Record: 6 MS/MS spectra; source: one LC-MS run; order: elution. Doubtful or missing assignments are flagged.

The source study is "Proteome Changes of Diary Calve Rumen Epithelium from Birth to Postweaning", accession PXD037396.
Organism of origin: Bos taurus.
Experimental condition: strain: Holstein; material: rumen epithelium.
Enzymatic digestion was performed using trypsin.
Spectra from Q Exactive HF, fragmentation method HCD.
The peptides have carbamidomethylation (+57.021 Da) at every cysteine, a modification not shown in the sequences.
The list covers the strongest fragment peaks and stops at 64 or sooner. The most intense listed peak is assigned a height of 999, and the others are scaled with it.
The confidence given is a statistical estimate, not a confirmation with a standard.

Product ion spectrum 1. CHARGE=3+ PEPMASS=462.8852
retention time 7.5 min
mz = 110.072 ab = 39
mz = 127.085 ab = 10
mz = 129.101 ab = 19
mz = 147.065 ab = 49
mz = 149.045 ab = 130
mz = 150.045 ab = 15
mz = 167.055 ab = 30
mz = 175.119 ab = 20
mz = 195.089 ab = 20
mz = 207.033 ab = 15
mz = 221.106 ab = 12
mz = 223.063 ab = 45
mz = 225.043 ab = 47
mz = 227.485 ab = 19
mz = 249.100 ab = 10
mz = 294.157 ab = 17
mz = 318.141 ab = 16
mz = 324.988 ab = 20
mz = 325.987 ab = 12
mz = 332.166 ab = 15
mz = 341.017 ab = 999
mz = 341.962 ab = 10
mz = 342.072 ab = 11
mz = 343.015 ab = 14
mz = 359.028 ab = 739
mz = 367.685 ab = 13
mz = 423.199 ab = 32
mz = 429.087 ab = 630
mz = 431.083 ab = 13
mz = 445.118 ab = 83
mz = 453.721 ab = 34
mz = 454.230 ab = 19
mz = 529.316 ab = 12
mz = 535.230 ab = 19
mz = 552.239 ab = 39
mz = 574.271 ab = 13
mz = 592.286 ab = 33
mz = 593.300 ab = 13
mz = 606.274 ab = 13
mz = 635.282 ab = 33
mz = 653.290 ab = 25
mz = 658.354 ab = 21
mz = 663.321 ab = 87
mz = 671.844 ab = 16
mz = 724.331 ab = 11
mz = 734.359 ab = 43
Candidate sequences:
1) HGVEETAAECRK (confidence 90%)
PTMs: only the fixed ones
Identified fragments:
mz = 110.072 ab = 39 annotation = imm. H
mz = 127.085 ab = 10 annotation = ?
mz = 129.101 ab = 19 annotation = y1-H2O
mz = 147.065 ab = 49 annotation = ?
mz = 149.045 ab = 130 annotation = ?
mz = 150.045 ab = 15 annotation = ?
mz = 167.055 ab = 30 annotation = ?
mz = 175.119 ab = 20 annotation = ?
mz = 195.089 ab = 20 annotation = b2
mz = 207.033 ab = 15 annotation = ?
mz = 221.106 ab = 12 annotation = ?
mz = 223.063 ab = 45 annotation = ?
mz = 225.043 ab = 47 annotation = ?
mz = 227.485 ab = 19 annotation = ?
mz = 249.100 ab = 10 annotation = ?
mz = 294.157 ab = 17 annotation = b3
mz = 318.141 ab = 16 annotation = b6-H2O++
mz = 324.988 ab = 20 annotation = ?
mz = 325.987 ab = 12 annotation = ?
mz = 332.166 ab = 15 annotation = y5++
mz = 341.017 ab = 999 annotation = ?
mz = 341.962 ab = 10 annotation = ?
mz = 342.072 ab = 11 annotation = ?
mz = 343.015 ab = 14 annotation = ?
mz = 359.028 ab = 739 annotation = ?
mz = 367.685 ab = 13 annotation = y6++
mz = 423.199 ab = 32 annotation = b4
mz = 429.087 ab = 630 annotation = ?
mz = 431.083 ab = 13 annotation = ?
mz = 445.118 ab = 83 annotation = ?
mz = 453.721 ab = 34 annotation = ?
mz = 454.230 ab = 19 annotation = ?
mz = 529.316 ab = 12 annotation = ?
mz = 535.230 ab = 19 annotation = ?
mz = 552.239 ab = 39 annotation = b5
mz = 574.271 ab = 13 annotation = y4-H2O
mz = 592.286 ab = 33 annotation = y4
mz = 593.300 ab = 13 annotation = ?
mz = 606.274 ab = 13 annotation = ?
mz = 635.282 ab = 33 annotation = b6-H2O
mz = 653.290 ab = 25 annotation = b6
mz = 658.354 ab = 21 annotation = ?
mz = 663.321 ab = 87 annotation = y5
mz = 671.844 ab = 16 annotation = ?
mz = 724.331 ab = 11 annotation = b7
mz = 734.359 ab = 43 annotation = y6

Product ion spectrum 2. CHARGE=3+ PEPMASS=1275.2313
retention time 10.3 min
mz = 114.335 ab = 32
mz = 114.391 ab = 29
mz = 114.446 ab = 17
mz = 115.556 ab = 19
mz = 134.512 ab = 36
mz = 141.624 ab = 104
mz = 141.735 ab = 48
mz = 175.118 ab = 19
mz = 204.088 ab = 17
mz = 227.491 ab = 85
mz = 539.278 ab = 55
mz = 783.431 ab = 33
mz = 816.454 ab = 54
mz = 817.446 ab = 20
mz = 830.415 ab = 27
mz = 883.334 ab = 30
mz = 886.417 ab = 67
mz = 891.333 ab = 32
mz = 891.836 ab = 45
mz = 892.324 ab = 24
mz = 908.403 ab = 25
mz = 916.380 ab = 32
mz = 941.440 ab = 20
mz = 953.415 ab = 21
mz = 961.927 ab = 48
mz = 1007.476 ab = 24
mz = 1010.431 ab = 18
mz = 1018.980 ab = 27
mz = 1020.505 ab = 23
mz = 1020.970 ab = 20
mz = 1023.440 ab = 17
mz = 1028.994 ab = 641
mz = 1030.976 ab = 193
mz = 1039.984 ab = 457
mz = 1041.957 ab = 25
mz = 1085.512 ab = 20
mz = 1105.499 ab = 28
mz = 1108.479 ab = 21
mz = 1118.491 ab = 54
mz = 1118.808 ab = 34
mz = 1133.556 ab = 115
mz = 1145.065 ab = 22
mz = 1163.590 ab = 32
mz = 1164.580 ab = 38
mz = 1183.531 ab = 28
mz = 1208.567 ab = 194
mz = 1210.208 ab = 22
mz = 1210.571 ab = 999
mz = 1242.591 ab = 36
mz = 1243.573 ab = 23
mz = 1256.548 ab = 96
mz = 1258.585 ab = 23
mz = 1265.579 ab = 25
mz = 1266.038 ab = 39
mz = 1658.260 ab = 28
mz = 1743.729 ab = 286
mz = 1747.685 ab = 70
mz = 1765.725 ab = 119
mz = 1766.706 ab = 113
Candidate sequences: no peptide assigned

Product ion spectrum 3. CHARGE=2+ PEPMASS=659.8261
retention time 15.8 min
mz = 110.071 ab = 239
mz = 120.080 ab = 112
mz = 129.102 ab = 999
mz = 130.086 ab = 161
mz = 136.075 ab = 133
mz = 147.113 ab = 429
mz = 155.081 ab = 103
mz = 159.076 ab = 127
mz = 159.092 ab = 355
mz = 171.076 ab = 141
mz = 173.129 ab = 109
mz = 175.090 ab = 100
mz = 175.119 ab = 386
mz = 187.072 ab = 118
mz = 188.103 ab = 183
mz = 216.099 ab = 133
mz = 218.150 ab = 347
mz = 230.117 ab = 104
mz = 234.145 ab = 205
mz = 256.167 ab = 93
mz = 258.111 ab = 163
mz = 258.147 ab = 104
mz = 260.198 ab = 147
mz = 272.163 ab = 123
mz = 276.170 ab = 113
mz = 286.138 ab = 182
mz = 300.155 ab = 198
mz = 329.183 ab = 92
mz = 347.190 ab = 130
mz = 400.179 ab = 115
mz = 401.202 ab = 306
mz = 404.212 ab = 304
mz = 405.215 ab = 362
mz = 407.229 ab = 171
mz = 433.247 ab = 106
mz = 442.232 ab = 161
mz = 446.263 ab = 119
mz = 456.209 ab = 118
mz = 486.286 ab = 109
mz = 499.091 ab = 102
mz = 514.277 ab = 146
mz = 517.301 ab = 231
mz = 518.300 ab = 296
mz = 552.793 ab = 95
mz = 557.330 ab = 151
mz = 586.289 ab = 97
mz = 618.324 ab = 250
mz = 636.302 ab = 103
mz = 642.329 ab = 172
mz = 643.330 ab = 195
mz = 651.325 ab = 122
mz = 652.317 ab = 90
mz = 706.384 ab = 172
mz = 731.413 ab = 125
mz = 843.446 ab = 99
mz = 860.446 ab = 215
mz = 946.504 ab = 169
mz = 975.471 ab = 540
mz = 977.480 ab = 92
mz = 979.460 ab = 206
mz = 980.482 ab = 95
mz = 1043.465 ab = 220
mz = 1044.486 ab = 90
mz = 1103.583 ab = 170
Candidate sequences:
1) FKEEYM[Oxidation]QLSK (confidence 70%)
Identified fragments:
mz = 110.071 ab = 239 annotation = ?
mz = 120.080 ab = 112 annotation = imm. F
mz = 129.102 ab = 999 annotation = y1-H2O
mz = 130.086 ab = 161 annotation = y1-NH3
mz = 136.075 ab = 133 annotation = imm. Y
mz = 147.113 ab = 429 annotation = y1
mz = 155.081 ab = 103 annotation = ?
mz = 159.076 ab = 127 annotation = ?
mz = 159.092 ab = 355 annotation = ?
mz = 171.076 ab = 141 annotation = ?
mz = 173.129 ab = 109 annotation = ?
mz = 175.090 ab = 100 annotation = ?
mz = 175.119 ab = 386 annotation = ?
mz = 187.072 ab = 118 annotation = ?
mz = 188.103 ab = 183 annotation = ?
mz = 216.099 ab = 133 annotation = ?
mz = 218.150 ab = 347 annotation = ?
mz = 230.117 ab = 104 annotation = ?
mz = 234.145 ab = 205 annotation = y2
mz = 256.167 ab = 93 annotation = ?
mz = 258.111 ab = 163 annotation = ?
mz = 258.147 ab = 104 annotation = ?
mz = 260.198 ab = 147 annotation = ?
mz = 272.163 ab = 123 annotation = ?
mz = 276.170 ab = 113 annotation = b2
mz = 286.138 ab = 182 annotation = ?
mz = 300.155 ab = 198 annotation = ?
mz = 329.183 ab = 92 annotation = ?
mz = 347.190 ab = 130 annotation = ?
mz = 400.179 ab = 115 annotation = ?
mz = 401.202 ab = 306 annotation = ?
mz = 404.212 ab = 304 annotation = ?
mz = 405.215 ab = 362 annotation = b3
mz = 407.229 ab = 171 annotation = ?
mz = 433.247 ab = 106 annotation = ?
mz = 442.232 ab = 161 annotation = ?
mz = 446.263 ab = 119 annotation = ?
mz = 456.209 ab = 118 annotation = ?
mz = 486.286 ab = 109 annotation = ?
mz = 499.091 ab = 102 annotation = ?
mz = 514.277 ab = 146 annotation = ?
mz = 517.301 ab = 231 annotation = ?
mz = 518.300 ab = 296 annotation = ?
mz = 552.793 ab = 95 annotation = ?
mz = 557.330 ab = 151 annotation = ?
mz = 586.289 ab = 97 annotation = y9++
mz = 618.324 ab = 250 annotation = ?
mz = 636.302 ab = 103 annotation = ?
mz = 642.329 ab = 172 annotation = ?
mz = 643.330 ab = 195 annotation = ?
mz = 651.325 ab = 122 annotation = ?
mz = 652.317 ab = 90 annotation = ?
mz = 706.384 ab = 172 annotation = ?
mz = 731.413 ab = 125 annotation = ?
mz = 843.446 ab = 99 annotation = ?
mz = 860.446 ab = 215 annotation = ?
mz = 946.504 ab = 169 annotation = ?
mz = 975.471 ab = 540 annotation = ?
mz = 977.480 ab = 92 annotation = ?
mz = 979.460 ab = 206 annotation = ?
mz = 980.482 ab = 95 annotation = ?
mz = 1043.465 ab = 220 annotation = y8
mz = 1044.486 ab = 90 annotation = ?
mz = 1103.583 ab = 170 annotation = ?

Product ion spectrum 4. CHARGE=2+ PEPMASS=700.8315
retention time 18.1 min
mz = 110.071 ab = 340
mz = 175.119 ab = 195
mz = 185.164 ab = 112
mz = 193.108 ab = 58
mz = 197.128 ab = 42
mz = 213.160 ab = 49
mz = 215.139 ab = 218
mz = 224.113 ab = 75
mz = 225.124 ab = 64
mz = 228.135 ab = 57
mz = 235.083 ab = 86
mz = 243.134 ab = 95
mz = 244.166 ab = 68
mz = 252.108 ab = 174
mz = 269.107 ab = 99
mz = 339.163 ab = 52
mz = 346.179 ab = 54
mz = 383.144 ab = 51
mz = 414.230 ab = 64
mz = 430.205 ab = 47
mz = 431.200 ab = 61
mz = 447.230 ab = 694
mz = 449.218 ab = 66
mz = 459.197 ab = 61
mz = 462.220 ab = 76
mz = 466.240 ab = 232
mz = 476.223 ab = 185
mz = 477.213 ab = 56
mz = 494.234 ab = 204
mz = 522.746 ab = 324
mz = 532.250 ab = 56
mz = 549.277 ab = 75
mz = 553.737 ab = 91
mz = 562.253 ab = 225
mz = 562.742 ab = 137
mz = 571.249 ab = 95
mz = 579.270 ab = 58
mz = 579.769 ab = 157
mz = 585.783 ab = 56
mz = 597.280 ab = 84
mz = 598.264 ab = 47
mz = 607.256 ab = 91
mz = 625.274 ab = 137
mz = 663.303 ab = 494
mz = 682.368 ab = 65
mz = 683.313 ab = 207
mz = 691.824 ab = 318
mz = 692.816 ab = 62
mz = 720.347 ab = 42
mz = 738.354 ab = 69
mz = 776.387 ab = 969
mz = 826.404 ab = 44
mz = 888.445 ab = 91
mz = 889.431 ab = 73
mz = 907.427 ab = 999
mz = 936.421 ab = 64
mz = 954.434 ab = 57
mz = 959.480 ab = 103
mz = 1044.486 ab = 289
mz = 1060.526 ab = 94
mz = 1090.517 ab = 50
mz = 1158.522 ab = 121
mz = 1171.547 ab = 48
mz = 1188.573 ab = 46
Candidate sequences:
1) ELNHMLTDTGNR (confidence 99%)
PTMs: none
Identified fragments:
mz = 110.071 ab = 340 annotation = imm. H
mz = 175.119 ab = 195 annotation = y1
mz = 185.164 ab = 112 annotation = ?
mz = 193.108 ab = 58 annotation = ?
mz = 197.128 ab = 42 annotation = ?
mz = 213.160 ab = 49 annotation = ?
mz = 215.139 ab = 218 annotation = a2
mz = 224.113 ab = 75 annotation = int. NH-CO
mz = 225.124 ab = 64 annotation = b2-H2O
mz = 228.135 ab = 57 annotation = int. LN
mz = 235.083 ab = 86 annotation = ?
mz = 243.134 ab = 95 annotation = b2
mz = 244.166 ab = 68 annotation = ?
mz = 252.108 ab = 174 annotation = int. NH
mz = 269.107 ab = 99 annotation = int. HM
mz = 339.163 ab = 52 annotation = b3-H2O
mz = 346.179 ab = 54 annotation = y3
mz = 383.144 ab = 51 annotation = ?
mz = 414.230 ab = 64 annotation = ?
mz = 430.205 ab = 47 annotation = y4-NH3
mz = 431.200 ab = 61 annotation = ?
mz = 447.230 ab = 694 annotation = y4
mz = 449.218 ab = 66 annotation = ?
mz = 459.197 ab = 61 annotation = ?
mz = 462.220 ab = 76 annotation = ?
mz = 466.240 ab = 232 annotation = a4
mz = 476.223 ab = 185 annotation = b4-H2O
mz = 477.213 ab = 56 annotation = ?
mz = 494.234 ab = 204 annotation = b4
mz = 522.746 ab = 324 annotation = y9++
mz = 532.250 ab = 56 annotation = ?
mz = 549.277 ab = 75 annotation = ?
mz = 553.737 ab = 91 annotation = ?
mz = 562.253 ab = 225 annotation = y5
mz = 562.742 ab = 137 annotation = ?
mz = 571.249 ab = 95 annotation = y10-NH3++
mz = 579.270 ab = 58 annotation = ?
mz = 579.769 ab = 157 annotation = y10++
mz = 585.783 ab = 56 annotation = ?
mz = 597.280 ab = 84 annotation = a5
mz = 598.264 ab = 47 annotation = ?
mz = 607.256 ab = 91 annotation = ?
mz = 625.274 ab = 137 annotation = b5
mz = 663.303 ab = 494 annotation = y6
mz = 682.368 ab = 65 annotation = ?
mz = 683.313 ab = 207 annotation = ?
mz = 691.824 ab = 318 annotation = precursor-H2O++
mz = 692.816 ab = 62 annotation = ?
mz = 720.347 ab = 42 annotation = b6-H2O
mz = 738.354 ab = 69 annotation = b6
mz = 776.387 ab = 969 annotation = y7
mz = 826.404 ab = 44 annotation = ?
mz = 888.445 ab = 91 annotation = ?
mz = 889.431 ab = 73 annotation = ?
mz = 907.427 ab = 999 annotation = y8
mz = 936.421 ab = 64 annotation = b8-H2O
mz = 954.434 ab = 57 annotation = b8
mz = 959.480 ab = 103 annotation = ?
mz = 1044.486 ab = 289 annotation = y9
mz = 1060.526 ab = 94 annotation = ?
mz = 1090.517 ab = 50 annotation = ?
mz = 1158.522 ab = 121 annotation = y10
mz = 1171.547 ab = 48 annotation = ?
mz = 1188.573 ab = 46 annotation = ?
Probably mixed in: LVQTAAQQVAEDK, charge 2, m/z 700.87; its peaks: b2 213.160, y4 462.220, y8 888.445, y9 959.480, y10 1060.526

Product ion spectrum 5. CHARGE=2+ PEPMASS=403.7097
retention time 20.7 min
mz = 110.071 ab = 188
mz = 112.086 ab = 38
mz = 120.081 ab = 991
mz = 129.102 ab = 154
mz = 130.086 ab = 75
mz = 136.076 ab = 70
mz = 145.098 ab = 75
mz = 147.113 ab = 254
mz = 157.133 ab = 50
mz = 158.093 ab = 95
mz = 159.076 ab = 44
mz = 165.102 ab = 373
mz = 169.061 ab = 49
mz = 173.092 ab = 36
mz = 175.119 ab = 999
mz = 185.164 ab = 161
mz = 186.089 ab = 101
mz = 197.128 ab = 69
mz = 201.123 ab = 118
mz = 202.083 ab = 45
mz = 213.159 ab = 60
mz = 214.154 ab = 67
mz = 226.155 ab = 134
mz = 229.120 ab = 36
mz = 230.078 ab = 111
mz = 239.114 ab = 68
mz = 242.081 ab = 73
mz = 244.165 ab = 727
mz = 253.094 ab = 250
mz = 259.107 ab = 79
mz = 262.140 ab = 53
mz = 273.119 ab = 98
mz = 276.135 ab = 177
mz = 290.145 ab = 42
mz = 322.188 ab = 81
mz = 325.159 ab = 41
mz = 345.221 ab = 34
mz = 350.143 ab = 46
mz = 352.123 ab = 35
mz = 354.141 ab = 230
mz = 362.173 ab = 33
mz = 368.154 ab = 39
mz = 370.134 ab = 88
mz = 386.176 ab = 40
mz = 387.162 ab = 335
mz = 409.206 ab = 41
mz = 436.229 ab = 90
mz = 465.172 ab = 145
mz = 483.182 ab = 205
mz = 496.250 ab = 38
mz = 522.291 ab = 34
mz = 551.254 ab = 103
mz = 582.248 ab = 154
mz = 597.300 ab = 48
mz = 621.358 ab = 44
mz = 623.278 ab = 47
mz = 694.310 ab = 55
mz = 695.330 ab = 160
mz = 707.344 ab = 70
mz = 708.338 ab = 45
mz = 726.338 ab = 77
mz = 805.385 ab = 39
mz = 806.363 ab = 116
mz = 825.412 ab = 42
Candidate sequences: unknown

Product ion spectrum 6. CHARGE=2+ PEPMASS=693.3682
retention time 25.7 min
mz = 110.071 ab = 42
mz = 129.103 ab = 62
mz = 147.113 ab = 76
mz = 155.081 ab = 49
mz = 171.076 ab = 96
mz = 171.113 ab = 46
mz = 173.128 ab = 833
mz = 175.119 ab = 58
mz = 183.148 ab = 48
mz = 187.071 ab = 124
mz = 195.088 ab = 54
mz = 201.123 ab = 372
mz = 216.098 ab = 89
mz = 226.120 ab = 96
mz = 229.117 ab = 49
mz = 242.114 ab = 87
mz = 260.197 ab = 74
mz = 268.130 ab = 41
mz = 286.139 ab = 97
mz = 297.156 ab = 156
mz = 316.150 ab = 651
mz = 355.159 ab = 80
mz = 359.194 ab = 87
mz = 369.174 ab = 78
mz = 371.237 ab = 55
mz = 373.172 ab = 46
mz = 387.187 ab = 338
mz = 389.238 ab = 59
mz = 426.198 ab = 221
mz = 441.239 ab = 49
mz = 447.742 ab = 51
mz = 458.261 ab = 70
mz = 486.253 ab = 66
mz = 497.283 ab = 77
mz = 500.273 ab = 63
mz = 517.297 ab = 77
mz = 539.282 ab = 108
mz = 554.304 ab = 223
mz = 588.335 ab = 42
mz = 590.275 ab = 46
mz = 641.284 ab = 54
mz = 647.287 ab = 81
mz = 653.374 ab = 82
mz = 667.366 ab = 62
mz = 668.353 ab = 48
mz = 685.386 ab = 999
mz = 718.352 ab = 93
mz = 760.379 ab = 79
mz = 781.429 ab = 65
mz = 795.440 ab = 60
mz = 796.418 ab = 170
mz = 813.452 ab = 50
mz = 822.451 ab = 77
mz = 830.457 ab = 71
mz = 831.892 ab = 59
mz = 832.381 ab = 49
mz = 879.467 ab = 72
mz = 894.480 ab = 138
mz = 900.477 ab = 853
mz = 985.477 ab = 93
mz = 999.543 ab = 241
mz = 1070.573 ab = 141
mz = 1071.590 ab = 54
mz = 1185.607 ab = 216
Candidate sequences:
1) SLDAVSQPAQELK (confidence 99%)
PTMs: none
Identified fragments:
mz = 110.071 ab = 42 annotation = ?
mz = 129.103 ab = 62 annotation = y1-H2O
mz = 147.113 ab = 76 annotation = y1
mz = 155.081 ab = 49 annotation = ?
mz = 171.076 ab = 96 annotation = ?
mz = 171.113 ab = 46 annotation = int. AV
mz = 173.128 ab = 833 annotation = a2
mz = 175.119 ab = 58 annotation = ?
mz = 183.148 ab = 48 annotation = ?
mz = 187.071 ab = 124 annotation = int. DA
mz = 195.088 ab = 54 annotation = ?
mz = 201.123 ab = 372 annotation = b2
mz = 216.098 ab = 89 annotation = int. SQ
mz = 226.120 ab = 96 annotation = int. QP
mz = 229.117 ab = 49 annotation = int. LD
mz = 242.114 ab = 87 annotation = ?
mz = 260.197 ab = 74 annotation = y2
mz = 268.130 ab = 41 annotation = ?
mz = 286.139 ab = 97 annotation = int. DAV
mz = 297.156 ab = 156 annotation = int. QPA
mz = 316.150 ab = 651 annotation = b3
mz = 355.159 ab = 80 annotation = ?
mz = 359.194 ab = 87 annotation = a4
mz = 369.174 ab = 78 annotation = b4-H2O
mz = 371.237 ab = 55 annotation = ?
mz = 373.172 ab = 46 annotation = int. DAVS
mz = 387.187 ab = 338 annotation = b4
mz = 389.238 ab = 59 annotation = y3
mz = 426.198 ab = 221 annotation = int. PAQE
mz = 441.239 ab = 49 annotation = ?
mz = 447.742 ab = 51 annotation = ?
mz = 458.261 ab = 70 annotation = a5
mz = 486.253 ab = 66 annotation = b5
mz = 497.283 ab = 77 annotation = ?
mz = 500.273 ab = 63 annotation = y9++
mz = 517.297 ab = 77 annotation = y4
mz = 539.282 ab = 108 annotation = int. PAQEL
mz = 554.304 ab = 223 annotation = ?
mz = 588.335 ab = 42 annotation = y5
mz = 590.275 ab = 46 annotation = ?
mz = 641.284 ab = 54 annotation = ?
mz = 647.287 ab = 81 annotation = ?
mz = 653.374 ab = 82 annotation = ?
mz = 667.366 ab = 62 annotation = ?
mz = 668.353 ab = 48 annotation = y6-NH3
mz = 685.386 ab = 999 annotation = y6
mz = 718.352 ab = 93 annotation = ?
mz = 760.379 ab = 79 annotation = ?
mz = 781.429 ab = 65 annotation = ?
mz = 795.440 ab = 60 annotation = y7-H2O
mz = 796.418 ab = 170 annotation = y7-NH3
mz = 813.452 ab = 50 annotation = y7
mz = 822.451 ab = 77 annotation = ?
mz = 830.457 ab = 71 annotation = ?
mz = 831.892 ab = 59 annotation = ?
mz = 832.381 ab = 49 annotation = ?
mz = 879.467 ab = 72 annotation = ?
mz = 894.480 ab = 138 annotation = ?
mz = 900.477 ab = 853 annotation = y8
mz = 985.477 ab = 93 annotation = ?
mz = 999.543 ab = 241 annotation = y9
mz = 1070.573 ab = 141 annotation = y10
mz = 1071.590 ab = 54 annotation = ?
mz = 1185.607 ab = 216 annotation = y11